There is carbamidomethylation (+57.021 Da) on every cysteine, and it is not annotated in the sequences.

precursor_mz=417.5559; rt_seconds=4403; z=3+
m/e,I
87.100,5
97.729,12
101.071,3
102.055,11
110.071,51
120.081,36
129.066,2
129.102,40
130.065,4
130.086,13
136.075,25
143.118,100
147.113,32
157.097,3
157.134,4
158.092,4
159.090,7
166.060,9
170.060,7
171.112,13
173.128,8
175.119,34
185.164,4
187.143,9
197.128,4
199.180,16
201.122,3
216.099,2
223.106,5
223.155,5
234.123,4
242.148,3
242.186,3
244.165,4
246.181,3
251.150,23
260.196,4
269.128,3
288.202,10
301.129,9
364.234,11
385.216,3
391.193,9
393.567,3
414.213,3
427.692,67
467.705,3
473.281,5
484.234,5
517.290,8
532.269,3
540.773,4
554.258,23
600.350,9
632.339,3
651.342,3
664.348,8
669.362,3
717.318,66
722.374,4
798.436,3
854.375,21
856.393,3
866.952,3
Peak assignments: y1 at 175.119; y3 at 391.193; y4 at 554.258; y5 at 717.318; y6 at 854.375; y6++ at 427.692; y7++ at 484.234; y8++ at 540.773; b2 at 171.112; y1-NH3 at 158.092; a2 at 143.118; internal LH-CO at 223.155; internal LH at 251.150; internal HY at 301.129; internal ILH at 364.234; internal LHY at 414.213; E immonium at 102.055; H immonium at 110.071; Y immonium at 136.075
Match: GLILHYYSER
Confidence: 0.99
Formula: C58H87N15O16 | Precursor error: +0.3 ppm | Intensity explained: 60% | Order taken from the database: G1-L2, S8-E9

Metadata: In terms of species, the sample is from Mus musculus. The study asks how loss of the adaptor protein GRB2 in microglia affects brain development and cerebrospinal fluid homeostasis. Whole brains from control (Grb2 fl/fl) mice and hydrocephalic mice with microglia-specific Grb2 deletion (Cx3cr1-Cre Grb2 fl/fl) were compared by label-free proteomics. Experimental condition: material: whole brain; genotype: microglia-specific Grb2 knockout (Cx3cr1-Cre Grb2 fl/fl); health: hydrocephalus. Cleavage enzyme: trypsin. Spectra from Q Exactive Plus, fragmentation method HCD.